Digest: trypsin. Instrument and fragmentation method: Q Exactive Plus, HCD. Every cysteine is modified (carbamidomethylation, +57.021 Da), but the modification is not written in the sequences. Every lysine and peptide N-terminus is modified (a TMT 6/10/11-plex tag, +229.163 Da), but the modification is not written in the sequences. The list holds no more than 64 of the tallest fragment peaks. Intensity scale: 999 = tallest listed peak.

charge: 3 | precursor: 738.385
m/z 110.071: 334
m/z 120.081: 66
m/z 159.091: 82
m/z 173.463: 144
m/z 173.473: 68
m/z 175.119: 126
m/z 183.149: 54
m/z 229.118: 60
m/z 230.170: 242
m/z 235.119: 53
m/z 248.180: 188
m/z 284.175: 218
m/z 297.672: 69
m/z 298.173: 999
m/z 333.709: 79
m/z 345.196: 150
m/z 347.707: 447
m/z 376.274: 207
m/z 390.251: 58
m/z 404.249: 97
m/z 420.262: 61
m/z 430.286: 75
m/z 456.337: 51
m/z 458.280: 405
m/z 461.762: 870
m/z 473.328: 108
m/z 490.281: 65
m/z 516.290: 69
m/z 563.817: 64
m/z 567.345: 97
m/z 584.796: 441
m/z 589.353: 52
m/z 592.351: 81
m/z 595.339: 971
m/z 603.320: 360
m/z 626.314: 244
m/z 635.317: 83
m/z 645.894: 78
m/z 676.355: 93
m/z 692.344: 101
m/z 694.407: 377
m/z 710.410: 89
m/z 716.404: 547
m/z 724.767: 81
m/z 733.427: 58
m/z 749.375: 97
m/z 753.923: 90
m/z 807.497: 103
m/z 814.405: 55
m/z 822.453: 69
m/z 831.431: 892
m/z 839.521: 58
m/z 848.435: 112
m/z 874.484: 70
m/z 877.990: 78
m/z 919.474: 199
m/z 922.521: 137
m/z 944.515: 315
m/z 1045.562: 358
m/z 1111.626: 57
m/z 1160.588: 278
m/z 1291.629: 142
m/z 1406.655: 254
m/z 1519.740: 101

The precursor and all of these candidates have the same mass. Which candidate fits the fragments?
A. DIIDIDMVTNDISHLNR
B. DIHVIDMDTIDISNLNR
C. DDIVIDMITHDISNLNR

B; DIHVIDMDTIDISNLNR. Looking at matched b and y ions, we get 5 for A, 24 for B and 7 for C.

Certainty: secure, 99%
Peak annotations: 298.173 b3++ | 595.339 b3 | 831.431 y7 | 461.762 b6++ | 716.404 y6 | 347.707 b4++ | 584.796 b8++ | 458.280 b2 | 694.407 b4 | 603.320 y5 | 1045.562 y9 | 110.071 H immonium | 944.515 y8 | 1160.588 y10 | 1406.655 y12 | 626.314 b9-H2O++ | 230.170 tag ion | 345.196 b1 | 1291.629 y11 | 922.521 b6 | 175.119 y1 | 807.497 b5 | 1519.740 y13 | 404.249 b5++ | 749.375 b11++ | 567.345 a3 | 635.317 b9++ | 430.286 a2 | 516.290 y4 | 229.118 int. ID | 814.405 y7-NH3